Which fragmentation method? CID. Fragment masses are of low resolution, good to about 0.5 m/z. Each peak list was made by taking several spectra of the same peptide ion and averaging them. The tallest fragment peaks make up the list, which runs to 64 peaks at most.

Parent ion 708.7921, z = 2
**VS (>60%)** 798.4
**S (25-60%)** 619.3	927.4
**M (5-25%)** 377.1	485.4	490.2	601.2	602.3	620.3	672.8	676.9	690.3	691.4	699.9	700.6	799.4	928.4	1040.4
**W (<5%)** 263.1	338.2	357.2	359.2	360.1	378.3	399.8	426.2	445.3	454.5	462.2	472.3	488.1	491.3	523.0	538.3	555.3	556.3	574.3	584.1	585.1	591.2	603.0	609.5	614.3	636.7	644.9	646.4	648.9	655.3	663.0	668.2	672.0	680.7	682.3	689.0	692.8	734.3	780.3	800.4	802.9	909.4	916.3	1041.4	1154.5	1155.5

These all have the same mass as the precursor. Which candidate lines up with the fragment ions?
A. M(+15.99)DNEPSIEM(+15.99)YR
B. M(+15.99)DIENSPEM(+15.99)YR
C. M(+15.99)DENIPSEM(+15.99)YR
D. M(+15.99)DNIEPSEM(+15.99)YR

D - M(+15.99)DNIEPSEM(+15.99)YR. Count of matched b and y ions: 10 for A, 10 for B, 9 for C and 13 for D.

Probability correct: 0.99
Peak annotations:
  263.1 b2
  338.2 y2
  360.1 b3-NH3
  377.1 b3
  378.3 b3 iso1
  462.2 a4
  472.3 b4-H2O
  490.2 b4
  491.3 b4 iso1
  591.2 a5
  601.2 b5-H2O
  602.3 b5-NH3
  614.3 y4
  619.3 b5
  620.3 b5 iso1
  699.9 parent-H2O^2+
  798.4 y6
  799.4 y6 iso1
  909.4 y7-H2O
  927.4 y7
  928.4 y7 iso1
  1040.4 y8
  1041.4 y8 iso1
  1154.5 y9
  1155.5 y9 iso1